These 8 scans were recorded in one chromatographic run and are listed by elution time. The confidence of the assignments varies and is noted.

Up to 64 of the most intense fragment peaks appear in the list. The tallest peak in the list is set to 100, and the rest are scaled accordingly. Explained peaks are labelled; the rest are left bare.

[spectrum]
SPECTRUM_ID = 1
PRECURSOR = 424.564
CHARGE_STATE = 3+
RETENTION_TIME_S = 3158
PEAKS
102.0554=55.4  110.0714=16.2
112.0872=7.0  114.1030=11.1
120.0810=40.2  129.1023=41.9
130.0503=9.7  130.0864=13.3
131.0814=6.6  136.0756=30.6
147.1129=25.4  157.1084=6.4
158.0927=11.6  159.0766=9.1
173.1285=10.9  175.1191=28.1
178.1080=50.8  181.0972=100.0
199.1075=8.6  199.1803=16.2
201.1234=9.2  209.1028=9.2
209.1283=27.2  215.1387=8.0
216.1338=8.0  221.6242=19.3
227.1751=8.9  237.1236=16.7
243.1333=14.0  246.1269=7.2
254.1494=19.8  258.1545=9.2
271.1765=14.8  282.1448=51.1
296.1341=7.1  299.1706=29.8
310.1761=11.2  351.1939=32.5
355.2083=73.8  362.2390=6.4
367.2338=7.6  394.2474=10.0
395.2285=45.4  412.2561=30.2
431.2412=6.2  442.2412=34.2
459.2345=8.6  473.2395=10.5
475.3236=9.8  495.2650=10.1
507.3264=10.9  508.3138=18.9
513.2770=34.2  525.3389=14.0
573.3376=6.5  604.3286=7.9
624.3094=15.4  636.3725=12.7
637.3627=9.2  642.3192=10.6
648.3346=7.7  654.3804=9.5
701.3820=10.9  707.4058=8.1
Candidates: no peptide assigned

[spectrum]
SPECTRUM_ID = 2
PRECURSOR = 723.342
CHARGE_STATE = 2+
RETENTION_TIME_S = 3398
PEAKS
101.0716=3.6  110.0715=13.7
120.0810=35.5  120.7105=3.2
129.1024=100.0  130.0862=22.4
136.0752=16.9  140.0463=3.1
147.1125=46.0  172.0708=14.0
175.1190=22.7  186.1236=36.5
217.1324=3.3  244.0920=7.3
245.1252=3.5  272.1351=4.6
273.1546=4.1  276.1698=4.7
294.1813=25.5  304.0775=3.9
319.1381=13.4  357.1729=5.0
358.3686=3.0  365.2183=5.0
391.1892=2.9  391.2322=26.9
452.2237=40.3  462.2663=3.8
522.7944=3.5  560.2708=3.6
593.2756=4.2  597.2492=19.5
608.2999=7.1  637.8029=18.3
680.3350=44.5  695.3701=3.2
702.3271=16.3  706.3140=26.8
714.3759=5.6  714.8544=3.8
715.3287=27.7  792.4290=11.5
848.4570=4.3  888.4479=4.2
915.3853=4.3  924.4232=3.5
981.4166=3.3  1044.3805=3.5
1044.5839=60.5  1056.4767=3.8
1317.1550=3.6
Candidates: no confident match

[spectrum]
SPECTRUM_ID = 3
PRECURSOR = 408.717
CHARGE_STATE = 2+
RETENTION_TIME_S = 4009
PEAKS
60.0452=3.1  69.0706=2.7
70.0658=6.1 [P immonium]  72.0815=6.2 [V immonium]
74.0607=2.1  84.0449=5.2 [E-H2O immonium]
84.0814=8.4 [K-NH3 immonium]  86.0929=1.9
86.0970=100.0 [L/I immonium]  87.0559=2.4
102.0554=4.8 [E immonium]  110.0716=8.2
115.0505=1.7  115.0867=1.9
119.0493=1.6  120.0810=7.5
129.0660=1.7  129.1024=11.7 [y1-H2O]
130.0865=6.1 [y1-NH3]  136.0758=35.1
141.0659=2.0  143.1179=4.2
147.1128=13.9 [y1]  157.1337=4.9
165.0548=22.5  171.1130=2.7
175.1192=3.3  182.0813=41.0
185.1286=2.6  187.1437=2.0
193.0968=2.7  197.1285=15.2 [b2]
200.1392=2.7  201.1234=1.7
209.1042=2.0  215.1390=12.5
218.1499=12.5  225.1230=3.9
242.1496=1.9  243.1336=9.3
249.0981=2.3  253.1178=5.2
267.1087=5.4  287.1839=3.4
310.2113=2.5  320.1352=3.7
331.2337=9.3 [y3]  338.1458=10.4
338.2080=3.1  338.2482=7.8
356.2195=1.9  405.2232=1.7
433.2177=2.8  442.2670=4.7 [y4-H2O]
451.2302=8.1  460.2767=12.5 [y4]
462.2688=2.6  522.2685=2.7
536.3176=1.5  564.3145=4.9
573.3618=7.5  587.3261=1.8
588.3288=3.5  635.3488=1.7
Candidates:
#1 VPC[Carbamidomethyl]EAIK [weak]
#2 VPC[Carbamidomethyl]EIAK [very weak]
The peaks leave doubt about the order of one residue pair.

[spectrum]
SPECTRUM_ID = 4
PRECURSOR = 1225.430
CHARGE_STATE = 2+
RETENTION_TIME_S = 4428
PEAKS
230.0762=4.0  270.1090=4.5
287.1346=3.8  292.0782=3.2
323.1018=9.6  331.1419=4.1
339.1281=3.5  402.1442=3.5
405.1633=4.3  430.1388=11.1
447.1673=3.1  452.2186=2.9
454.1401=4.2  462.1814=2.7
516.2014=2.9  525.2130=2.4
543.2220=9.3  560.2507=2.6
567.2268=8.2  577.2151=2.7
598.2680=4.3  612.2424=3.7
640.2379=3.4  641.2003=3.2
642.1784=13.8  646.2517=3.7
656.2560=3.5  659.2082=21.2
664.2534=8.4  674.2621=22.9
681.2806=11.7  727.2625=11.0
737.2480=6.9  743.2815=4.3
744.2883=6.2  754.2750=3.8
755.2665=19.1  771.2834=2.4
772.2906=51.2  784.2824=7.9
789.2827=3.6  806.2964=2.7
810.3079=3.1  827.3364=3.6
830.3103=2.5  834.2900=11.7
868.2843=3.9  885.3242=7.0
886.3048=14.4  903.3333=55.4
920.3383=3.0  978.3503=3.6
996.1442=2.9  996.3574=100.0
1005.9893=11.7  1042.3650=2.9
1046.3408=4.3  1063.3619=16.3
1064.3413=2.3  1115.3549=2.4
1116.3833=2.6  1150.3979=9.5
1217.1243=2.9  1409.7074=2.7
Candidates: unknown

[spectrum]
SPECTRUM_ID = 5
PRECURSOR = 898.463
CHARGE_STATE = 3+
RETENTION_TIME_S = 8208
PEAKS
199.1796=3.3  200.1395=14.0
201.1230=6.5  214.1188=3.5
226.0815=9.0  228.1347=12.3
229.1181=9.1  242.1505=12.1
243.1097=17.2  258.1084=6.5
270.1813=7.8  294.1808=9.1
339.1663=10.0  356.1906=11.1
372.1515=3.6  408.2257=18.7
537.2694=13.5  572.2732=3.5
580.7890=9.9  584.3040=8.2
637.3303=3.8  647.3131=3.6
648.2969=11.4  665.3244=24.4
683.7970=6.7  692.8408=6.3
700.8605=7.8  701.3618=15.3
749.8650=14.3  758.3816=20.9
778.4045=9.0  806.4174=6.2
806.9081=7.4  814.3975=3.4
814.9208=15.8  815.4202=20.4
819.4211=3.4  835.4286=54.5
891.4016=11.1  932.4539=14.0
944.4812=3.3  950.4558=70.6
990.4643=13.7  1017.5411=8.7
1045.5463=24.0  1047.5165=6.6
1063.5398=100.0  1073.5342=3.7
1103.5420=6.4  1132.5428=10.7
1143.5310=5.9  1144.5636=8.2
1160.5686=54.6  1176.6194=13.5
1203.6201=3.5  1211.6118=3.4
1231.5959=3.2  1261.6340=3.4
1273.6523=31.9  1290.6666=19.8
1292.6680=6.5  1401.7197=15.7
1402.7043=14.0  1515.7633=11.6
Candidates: no confident match

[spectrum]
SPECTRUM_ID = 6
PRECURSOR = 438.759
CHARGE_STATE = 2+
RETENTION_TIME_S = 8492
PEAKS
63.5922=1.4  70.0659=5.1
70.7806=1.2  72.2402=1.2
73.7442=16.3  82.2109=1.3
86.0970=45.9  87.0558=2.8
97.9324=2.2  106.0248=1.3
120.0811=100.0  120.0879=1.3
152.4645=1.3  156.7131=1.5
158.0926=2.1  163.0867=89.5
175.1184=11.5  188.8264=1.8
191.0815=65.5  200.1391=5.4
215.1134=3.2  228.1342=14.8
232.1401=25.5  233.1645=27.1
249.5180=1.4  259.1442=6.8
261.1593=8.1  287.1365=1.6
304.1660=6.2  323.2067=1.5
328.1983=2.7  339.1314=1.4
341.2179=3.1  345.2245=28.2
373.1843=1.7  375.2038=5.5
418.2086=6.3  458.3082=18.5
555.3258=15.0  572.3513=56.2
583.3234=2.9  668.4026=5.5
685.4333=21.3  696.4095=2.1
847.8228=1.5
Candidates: no peptide assigned

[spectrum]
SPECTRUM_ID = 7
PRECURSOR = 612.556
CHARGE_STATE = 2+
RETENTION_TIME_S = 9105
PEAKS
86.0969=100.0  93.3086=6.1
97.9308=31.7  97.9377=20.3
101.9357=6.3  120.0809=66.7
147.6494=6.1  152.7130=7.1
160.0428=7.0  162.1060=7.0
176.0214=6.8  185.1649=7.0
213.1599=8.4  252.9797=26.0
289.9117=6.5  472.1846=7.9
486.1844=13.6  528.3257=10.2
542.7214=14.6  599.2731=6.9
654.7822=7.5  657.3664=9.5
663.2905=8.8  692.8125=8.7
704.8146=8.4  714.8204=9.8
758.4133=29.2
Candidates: no confident match

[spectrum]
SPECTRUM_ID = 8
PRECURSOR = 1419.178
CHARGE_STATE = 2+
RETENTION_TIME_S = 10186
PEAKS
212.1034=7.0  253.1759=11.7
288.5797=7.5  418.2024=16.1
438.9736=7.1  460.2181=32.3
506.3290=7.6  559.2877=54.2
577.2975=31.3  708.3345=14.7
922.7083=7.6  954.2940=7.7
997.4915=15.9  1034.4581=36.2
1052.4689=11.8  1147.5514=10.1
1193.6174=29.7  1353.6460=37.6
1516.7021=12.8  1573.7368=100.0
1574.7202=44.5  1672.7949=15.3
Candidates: unassigned

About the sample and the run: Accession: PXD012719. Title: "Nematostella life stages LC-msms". Sample source (organism): Nematostella vectensis. Enzymatic digestion was performed using trypsin. Instrument: Q Exactive, HCD.